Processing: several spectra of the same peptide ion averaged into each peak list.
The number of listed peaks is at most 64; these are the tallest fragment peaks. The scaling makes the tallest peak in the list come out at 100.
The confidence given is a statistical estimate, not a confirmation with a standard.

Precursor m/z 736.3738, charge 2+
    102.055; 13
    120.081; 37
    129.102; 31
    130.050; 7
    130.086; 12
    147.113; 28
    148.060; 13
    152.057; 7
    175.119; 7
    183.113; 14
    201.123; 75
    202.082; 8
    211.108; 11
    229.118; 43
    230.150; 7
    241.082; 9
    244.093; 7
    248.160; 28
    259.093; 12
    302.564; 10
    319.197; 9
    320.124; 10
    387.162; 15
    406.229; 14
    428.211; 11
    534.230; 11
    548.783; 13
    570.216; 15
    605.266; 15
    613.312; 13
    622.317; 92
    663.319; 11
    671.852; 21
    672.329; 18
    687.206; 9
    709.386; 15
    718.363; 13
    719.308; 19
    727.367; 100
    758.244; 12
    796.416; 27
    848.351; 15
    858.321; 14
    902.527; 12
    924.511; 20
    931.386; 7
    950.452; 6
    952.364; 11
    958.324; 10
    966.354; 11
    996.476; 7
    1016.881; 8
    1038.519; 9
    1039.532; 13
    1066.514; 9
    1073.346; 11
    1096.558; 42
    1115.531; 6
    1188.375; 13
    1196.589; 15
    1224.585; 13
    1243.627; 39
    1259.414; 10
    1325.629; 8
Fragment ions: 147.11 is y1, 248.16 is y2, 319.20 is y3, 406.23 is y4, 902.53 is y9, 1039.53 is y10, 1096.56 is y11, 548.78 is y11^2+, 1243.63 is y12, 622.32 is y12^2+, 671.85 is y13^2+, 229.12 is b2, 570.22 is b5, 1066.51 is b10, 1224.59 is b12, 1325.63 is b13, 663.32 is b13^2+, 129.10 is y1-18, 130.09 is y1-17, 230.15 is y2-18, 613.31 is y12-18^2+, 211.11 is b2-18, 102.06 is a1, 201.12 is a2, 1038.52 is a10, 1196.59 is a12, 727.37 is p-18^2+, 120.08 is immonium F
What it could be:
1. EVFGDKSPAISATK and a sodium ion in place of a proton (+21.982 Da), position not fixed by the fragments (near certain, 99%)
Protein's organism: Escherichia coli

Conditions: Sample species: Escherichia coli. Fragmented using HCD.